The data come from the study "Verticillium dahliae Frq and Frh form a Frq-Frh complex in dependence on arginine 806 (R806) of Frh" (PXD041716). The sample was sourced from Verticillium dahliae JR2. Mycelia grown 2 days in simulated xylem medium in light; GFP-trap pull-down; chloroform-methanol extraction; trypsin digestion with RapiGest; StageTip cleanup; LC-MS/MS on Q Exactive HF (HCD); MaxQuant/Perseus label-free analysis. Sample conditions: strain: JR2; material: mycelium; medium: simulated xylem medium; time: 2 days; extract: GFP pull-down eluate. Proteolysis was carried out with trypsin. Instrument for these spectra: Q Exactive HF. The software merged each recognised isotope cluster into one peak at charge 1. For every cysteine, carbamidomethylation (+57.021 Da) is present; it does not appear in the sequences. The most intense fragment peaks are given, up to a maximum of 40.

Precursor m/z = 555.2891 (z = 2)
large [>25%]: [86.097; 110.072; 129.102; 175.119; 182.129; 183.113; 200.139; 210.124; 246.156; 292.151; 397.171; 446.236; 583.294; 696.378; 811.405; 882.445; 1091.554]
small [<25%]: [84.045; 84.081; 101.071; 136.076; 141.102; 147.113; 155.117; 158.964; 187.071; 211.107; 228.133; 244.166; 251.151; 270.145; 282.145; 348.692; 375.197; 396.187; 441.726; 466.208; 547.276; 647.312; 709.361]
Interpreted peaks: y(1) (175.12), y(2) (246.16), y(3) (375.20), y(4) (446.24), y(5) (583.29), y(5)^2 (292.15), y(6) (696.38), y(6)^2 (348.69), y(7) (811.41), y(8) (882.45), y(8)^2 (441.73), b(2) (228.13), b(2)-H2O (210.12), b(2)-NH3 (211.11), b(3)-NH3 (282.15), b(4)-H2O (396.19), b(4)-NH3 (397.17), b(6)-NH3 (647.31), a(1) (101.07), a(2) (200.14), internal AD (187.07), internal IH (251.15), imm. E-H2O (84.05), imm. L/I (86.10), imm. H (110.07)
Ranked matches:
1. QVADIHAEAR [firm, 99%]
PTMs: none
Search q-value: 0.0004
Protein match: RRM domain-containing protein (BJF96_g6630, A0A2J8E3J2)
Location: 203-212
Species: Verticillium dahliae
Neutral mass: 1108.564 Da